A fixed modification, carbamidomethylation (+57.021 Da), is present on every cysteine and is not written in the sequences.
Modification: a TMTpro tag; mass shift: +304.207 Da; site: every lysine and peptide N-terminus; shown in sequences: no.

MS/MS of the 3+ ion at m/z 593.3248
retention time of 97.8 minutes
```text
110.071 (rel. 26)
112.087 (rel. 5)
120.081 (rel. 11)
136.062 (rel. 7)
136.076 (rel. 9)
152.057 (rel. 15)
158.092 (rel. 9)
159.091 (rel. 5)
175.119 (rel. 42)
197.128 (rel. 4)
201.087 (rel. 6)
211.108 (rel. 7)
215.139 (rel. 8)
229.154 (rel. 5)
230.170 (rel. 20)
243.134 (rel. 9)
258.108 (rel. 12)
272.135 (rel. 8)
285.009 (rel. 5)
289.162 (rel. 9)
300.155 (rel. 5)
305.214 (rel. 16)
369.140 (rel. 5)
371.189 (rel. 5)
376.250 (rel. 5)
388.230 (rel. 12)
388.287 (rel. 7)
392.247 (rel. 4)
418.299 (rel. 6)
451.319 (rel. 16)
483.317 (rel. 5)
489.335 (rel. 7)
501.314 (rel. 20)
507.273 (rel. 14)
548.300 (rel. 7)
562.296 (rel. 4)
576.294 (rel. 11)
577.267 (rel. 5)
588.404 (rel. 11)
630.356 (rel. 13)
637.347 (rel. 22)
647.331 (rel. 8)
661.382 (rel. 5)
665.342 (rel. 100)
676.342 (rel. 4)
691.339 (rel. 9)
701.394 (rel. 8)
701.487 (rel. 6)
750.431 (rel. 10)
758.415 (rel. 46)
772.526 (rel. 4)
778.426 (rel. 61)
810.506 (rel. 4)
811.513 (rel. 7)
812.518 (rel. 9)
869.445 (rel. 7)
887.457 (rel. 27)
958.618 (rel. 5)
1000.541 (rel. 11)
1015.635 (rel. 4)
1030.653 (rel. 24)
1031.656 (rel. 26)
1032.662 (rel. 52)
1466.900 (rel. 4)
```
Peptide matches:
#1 SDSALLEGAELVNR	confident, 99%
Molecular formula: C69[13C]7H129N19[15N]2O27
Calculated mass: 1776.9542 Da
Intensity explained: 59%
Bond coverage: 12 of 13
Protein: Huntingtin (HTT, P42858)
Residues: 2112-2125
Neutral mass: 1776.953 Da
Order taken from the database: S3-A4
Peaks accounted for:
- 112.087: Imm-R-NH3
- 158.092: y1-NH3
- 175.119: y1
- 201.087: internal AE
- 215.139: internal LE-CO
- 243.134: internal LE
- 258.108: internal EGA
- 272.135: y2-NH3
- 289.162: y2
- 300.155: internal LEG
- 305.214: cleaved tag
- 371.189: internal LEGA
- 388.230: y3
- 392.247: b1
- 501.314: y4
- 507.273: b2
- 576.294: b3-H2O
- 630.356: y5
- 637.347: a4
- 647.331: b4-H2O
- 665.342: b4
- 701.394: y6
- 750.431: a5
- 758.415: y7
- 778.426: b5
- 869.445: y8-H2O
- 887.457: y8
- 1000.541: y9

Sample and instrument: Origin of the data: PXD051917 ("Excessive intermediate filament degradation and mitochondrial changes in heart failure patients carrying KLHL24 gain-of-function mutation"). organism=Homo sapiens. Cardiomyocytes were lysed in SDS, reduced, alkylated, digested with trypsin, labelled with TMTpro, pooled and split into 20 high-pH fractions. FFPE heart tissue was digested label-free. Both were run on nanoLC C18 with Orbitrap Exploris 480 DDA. The peptides result from digestion with trypsin. The instrument was Orbitrap Exploris 480, and the fragmentation method was HCD.